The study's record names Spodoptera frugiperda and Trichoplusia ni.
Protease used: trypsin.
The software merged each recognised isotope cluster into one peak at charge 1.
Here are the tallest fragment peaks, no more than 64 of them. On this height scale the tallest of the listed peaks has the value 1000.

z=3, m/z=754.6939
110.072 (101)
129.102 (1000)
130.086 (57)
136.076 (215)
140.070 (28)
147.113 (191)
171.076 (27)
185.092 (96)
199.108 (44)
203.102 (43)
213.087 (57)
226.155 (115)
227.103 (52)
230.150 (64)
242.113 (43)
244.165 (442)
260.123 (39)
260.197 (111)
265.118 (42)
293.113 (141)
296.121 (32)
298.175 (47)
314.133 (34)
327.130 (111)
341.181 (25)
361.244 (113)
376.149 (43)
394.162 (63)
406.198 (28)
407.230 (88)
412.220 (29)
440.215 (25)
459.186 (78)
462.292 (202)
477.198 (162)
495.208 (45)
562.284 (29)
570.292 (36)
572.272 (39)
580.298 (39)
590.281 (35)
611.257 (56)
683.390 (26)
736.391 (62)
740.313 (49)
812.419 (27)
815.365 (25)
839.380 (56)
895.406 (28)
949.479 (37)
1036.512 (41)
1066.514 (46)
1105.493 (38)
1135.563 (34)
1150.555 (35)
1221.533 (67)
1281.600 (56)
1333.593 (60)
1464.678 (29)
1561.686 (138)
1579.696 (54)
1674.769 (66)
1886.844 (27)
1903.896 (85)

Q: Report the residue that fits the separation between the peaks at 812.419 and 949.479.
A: The gap amounts to 137.060; the matching residue is histidine (H) at residue mass 137.059.

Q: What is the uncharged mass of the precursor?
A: 2261.060 Da. Working: subtract the proton mass 1.00728 from the m/z, then multiply by 3.

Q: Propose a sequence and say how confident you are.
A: ETKPDNLNEANSHEIYYPK (confidence 99%)

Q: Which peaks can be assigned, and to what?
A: 110.072 (immonium H), 129.102 (y1-H2O), 130.086 (y1-NH3), 136.076 (immonium Y), 147.113 (y1), 203.102 (a2), 213.087 (b2-H2O), 226.155 (y2-H2O), 244.165 (y2), 327.130 (internal PDN), 341.181 (b3-H2O), 406.198 (internal EIY), 407.230 (y3), 440.215 (internal IYY), 570.292 (y4), 812.419 (y6), 949.479 (y7), 1036.512 (y8), 1150.555 (y9), 1464.678 (y12), 1561.686 (b14-H2O), 1579.696 (b14), 1674.769 (b15-H2O), 1886.844 (y16-NH3), 1903.896 (y16)

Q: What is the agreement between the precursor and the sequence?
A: A theoretical m/z of 754.6940 puts the error at -0.1 ppm.

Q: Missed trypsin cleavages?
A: Missed sites: 0.

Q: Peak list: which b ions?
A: b14.

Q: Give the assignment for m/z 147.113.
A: The ion y1 accounts for m/z 147.113: the last residue (K), charge 1+.